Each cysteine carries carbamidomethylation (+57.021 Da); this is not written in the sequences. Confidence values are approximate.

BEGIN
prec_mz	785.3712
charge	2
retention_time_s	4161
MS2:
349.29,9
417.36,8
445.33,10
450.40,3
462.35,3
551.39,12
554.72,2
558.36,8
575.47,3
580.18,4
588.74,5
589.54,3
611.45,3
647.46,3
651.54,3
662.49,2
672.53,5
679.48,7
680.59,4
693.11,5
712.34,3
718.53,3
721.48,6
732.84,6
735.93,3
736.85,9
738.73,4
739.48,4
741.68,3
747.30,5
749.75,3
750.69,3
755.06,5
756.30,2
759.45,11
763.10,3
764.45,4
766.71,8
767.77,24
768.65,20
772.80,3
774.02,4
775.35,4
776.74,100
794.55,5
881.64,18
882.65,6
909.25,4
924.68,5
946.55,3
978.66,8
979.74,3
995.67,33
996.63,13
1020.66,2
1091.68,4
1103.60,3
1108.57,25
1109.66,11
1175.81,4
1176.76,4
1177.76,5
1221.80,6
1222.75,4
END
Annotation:
450.40 y3
551.39 y4
679.48 y5
794.55 y6
881.64 y7
995.67 y8
1108.57 y9
721.48 y12++
462.35 b4
575.47 b5
662.49 y5-NH3
978.66 y8-NH3
1091.68 y9-NH3
445.33 b4-NH3
558.36 b5-NH3
672.53 b6-NH3
759.45 b7-NH3
1103.60 b10-NH3
349.29 y2 or b3
776.74 prec-H2O++
882.65 y7 13C
979.74 y8-NH3 13C
996.63 y8 13C
1109.66 y9 13C
Potential peptides:
1. QGYILNSDQTTCR(+14.02) - 0.85
Backbone bonds with an ion: 8 of 12; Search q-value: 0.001; Protein match: Matrilin-2 (MATN2, O00339); Protein's organism: Homo sapiens; Observed mass: 1568.728 Da

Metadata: The biological material was derived from Homo sapiens. Recorded for this sample: material: carotid atherosclerotic plaque tissue; clinical group: carotid atherosclerosis; method: SDS-PAGE in-gel tryptic digest, label-free LC-MS/MS; fraction: gel band 4. The digestion used trypsin. These are CID spectra. Fragment m/z values are accurate only to about 0.5.